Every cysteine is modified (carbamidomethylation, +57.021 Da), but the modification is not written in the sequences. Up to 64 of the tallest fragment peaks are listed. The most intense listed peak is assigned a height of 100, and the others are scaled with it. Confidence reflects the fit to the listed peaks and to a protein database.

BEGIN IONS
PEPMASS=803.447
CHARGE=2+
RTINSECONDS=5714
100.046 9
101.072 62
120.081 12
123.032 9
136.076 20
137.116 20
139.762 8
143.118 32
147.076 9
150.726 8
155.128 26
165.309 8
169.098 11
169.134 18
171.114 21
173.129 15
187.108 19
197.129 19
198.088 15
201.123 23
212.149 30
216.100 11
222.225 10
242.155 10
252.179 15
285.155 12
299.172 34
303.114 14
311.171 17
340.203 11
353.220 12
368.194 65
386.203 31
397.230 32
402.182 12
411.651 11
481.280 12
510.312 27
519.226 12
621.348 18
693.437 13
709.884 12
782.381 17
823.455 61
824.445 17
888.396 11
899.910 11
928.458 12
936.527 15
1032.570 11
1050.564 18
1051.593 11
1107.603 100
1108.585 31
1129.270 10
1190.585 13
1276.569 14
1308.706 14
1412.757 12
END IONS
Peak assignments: y(11) 1107.603; b(4)-H2O 368.194; imm Q 101.072; y(8) 823.455; b(3) 299.172; y(4) 397.230; a(2) 143.118; b(4) 386.203; y(2) 212.149; y(5) 510.312; y(1) 155.128; SI internal 201.123; b(2) 171.114; y(1)-H2O 137.116; y(6)-NH3 621.348; y(9) 936.527; QS-H2O internal 198.088; SI-CO internal 173.129; y(14)-NH3(2+) 709.884; IGN internal 285.155; b(5)-H2O 481.280; QS internal 216.100; y(3) 340.203
Assignment: AVQSIGNLGQQLGQGK[+8.0142]
Chance of being right: 0.99
Modified residues: a heavy SILAC label on K16 | Formula: C61[13C]6H116N20[15N]2O23 | Calculated mass: 1604.8726 Da | Bonds covered: 11 of 15 | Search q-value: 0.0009 | Taxon: Homo sapiens | Order not shown by the fragments: A1-V2, G6-N7, G9-Q11

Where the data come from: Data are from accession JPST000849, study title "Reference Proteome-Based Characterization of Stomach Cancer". The origin of the sample is Homo sapiens. Sample conditions: strain: SNU-5; material: cells; health: stomach cancer; fraction: fraction 7. Proteins were subjected to digestion with trypsin. Instrument: Q Exactive; fragmentation: HCD.